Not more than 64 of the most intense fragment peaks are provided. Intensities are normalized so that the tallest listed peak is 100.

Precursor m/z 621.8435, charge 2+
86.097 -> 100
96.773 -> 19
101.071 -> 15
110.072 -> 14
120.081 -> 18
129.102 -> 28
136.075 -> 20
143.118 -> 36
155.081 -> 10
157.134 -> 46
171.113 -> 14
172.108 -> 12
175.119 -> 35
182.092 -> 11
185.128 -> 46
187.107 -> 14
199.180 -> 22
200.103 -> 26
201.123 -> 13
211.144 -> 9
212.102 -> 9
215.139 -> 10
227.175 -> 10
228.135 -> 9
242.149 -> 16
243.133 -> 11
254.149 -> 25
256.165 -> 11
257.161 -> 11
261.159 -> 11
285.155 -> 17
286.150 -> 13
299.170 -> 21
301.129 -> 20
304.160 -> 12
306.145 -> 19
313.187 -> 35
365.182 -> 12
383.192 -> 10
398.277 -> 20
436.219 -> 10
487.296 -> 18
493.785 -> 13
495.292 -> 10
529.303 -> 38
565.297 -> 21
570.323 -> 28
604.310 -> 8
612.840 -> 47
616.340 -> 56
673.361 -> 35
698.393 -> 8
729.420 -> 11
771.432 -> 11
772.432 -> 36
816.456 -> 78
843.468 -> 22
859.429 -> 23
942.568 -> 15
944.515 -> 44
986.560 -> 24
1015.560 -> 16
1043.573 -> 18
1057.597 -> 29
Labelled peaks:
175.119 → y1 +R
487.296 → y4 +AIQ
673.361 → y6 +AD
772.432 → y7 +V
843.468 → y8 +A
944.515 → y9 +T
200.103 → b2 +QA
299.170 → b3 +V
570.323 → b6 +TAV
286.150 → y2-NH3
182.092 → b2-H2O
383.192 → b4-NH3
101.071 → a1
172.108 → a2
612.840 → p-H2O++
242.149 → internal AVA
313.187 → internal AIQ
86.097 → Imm-L/I
Rank 1: QAVTAVADAIQR
Confidence: 99%
Modified residues: none
Formula: C52H91N17O18
Intensity explained: 37%
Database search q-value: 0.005
Precursor neutral mass: 1241.672 Da
Termini: one end was not made by the enzyme
Order taken from the database: Q1-A2, A7-D8, A9-Q11

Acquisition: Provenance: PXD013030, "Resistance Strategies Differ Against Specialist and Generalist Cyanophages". Conditions of this sample: organism: Synechococcus; treatment: cyanophage infection. The enzyme used for digestion was trypsin. Peptides were fragmented with HCD and the spectra were recorded on Q Exactive.